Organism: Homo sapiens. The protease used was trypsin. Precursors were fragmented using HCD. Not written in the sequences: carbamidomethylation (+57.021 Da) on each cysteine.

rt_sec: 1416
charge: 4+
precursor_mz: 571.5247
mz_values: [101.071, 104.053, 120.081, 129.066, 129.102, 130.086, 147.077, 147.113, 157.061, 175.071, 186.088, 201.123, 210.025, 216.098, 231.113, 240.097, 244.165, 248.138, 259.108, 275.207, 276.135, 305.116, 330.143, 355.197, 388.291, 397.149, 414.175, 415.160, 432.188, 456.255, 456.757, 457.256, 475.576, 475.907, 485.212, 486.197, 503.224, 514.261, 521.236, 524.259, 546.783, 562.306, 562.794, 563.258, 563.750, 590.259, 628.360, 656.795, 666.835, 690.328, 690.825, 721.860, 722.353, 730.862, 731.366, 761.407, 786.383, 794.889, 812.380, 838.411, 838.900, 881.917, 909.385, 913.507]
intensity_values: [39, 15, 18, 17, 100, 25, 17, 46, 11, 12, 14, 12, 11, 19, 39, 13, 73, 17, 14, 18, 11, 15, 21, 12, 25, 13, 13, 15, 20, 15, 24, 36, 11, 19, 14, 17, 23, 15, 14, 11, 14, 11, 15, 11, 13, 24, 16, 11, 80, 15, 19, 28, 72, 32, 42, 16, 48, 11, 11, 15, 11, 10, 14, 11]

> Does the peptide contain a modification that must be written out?
No, nothing to report.

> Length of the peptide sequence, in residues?
Length: 20 residues.

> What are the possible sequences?
QFSSASSQQGQEEKEEDLKK
Probability correct: 99%
Other contenders: none in contention

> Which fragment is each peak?
a1	101.071
immonium F	120.081
y1-H2O	129.102
y1-NH3	130.086
SS-CO internal	147.077
y1	147.113
SS-H2O internal	157.061
SS internal	175.071
QG internal	186.088
SQ internal	216.098
a2	248.138
b2-NH3	259.108
y2	275.207
b2	276.135
y3	388.291
b4-H2O	432.188
b5-H2O	503.224
b5	521.236
b6-H2O	590.259
y11++	666.835
y12-H2O++	721.860
y12-NH3++	722.353
y12++	730.862
y12++ isotope	731.366
y6	761.407
y13-NH3++	786.383
y13++	794.889
y14++	838.411
y15++	881.917

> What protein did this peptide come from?
Translation initiation factor eIF2B subunit gamma (EIF2B3, Q9NR50), residues 236 to 255.

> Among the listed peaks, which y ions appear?
y1, y2, y3, y6, y11, y12, y13, y14 and y15.

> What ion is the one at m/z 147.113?
The annotation at m/z 147.113 is y1, which stands for the last residue (K), charge 1+.